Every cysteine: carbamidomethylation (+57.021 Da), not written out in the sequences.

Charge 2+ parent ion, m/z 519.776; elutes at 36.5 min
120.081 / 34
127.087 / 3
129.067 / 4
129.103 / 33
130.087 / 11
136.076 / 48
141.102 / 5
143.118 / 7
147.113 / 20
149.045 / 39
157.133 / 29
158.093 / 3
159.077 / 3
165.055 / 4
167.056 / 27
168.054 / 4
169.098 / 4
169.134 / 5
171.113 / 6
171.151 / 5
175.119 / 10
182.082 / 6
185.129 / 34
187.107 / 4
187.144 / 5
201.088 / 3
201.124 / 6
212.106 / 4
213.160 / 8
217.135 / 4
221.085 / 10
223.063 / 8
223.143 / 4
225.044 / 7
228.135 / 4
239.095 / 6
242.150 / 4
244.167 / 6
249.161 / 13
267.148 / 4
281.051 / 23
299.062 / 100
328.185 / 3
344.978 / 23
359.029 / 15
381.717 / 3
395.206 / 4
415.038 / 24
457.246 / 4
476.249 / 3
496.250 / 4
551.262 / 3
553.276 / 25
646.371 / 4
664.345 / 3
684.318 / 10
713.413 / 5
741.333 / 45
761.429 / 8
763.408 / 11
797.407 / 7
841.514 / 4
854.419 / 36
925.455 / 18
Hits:
1. IALGMGTYGR, 0.99
PTMs: none | Formula: C45H75N13O13S | Intensity explained: 33% | Bond coverage: 8 of 9 | Observed mass: 1037.537 Da | Order taken from the database: Y8-G9
Peak identities:
- y(1), 175.12
- y(3), 395.21
- y(4), 496.25
- y(5), 553.28
- y(6), 684.32
- y(7), 741.33
- y(8), 854.42
- y(9), 925.46
- b(2), 185.13
- y(1)-NH3, 158.09
- a(2), 157.13
- int ALG, 242.15
- imm. Y, 136.08

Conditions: Conditions of this sample: organism: Turritopsis sp; material: cyst; treatment: mechanical injury. The digest was prepared with trypsin. For these measurements the instrument was LTQ Orbitrap and fragmentation was done by HCD.